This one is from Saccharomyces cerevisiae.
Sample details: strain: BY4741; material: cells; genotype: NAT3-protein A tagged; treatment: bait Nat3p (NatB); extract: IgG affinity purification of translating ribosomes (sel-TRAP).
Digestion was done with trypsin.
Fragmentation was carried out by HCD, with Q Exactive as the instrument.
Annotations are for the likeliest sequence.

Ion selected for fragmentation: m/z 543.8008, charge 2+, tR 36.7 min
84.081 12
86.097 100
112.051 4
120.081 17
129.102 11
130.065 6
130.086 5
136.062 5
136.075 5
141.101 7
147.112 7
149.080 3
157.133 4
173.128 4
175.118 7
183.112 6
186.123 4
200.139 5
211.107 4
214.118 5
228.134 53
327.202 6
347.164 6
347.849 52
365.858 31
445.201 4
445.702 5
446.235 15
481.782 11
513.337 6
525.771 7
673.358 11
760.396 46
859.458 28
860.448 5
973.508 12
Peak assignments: imm. L/I = 86.097, y1 = 175.118, int. NV-CO = 186.123, a2 = 200.139, b2-NH3 = 211.107, int. NV = 214.118, b2 = 228.134, b3 = 327.202, y3 = 347.164, y4 = 446.235, y6 = 673.358, y7 = 760.396, y8 = 859.458, y9 = 973.508
Leading candidate: INVSQVVGDR
How sure: 99%
Runners-up: -
Elemental formula: C45H79N15O16
Calculated monoisotopic mass: 1085.5829 Da
Precursor mass error: +3.8 ppm
Intensity explained: 58%
Bonds covered: 7 of 9
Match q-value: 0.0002
Protein: Kinesin-like protein KAR3 (KAR3, P17119)
Organism: Saccharomyces cerevisiae
Precursor neutral mass: 1085.587 Da
Order not shown by the fragments: Q5-V6, G8-D9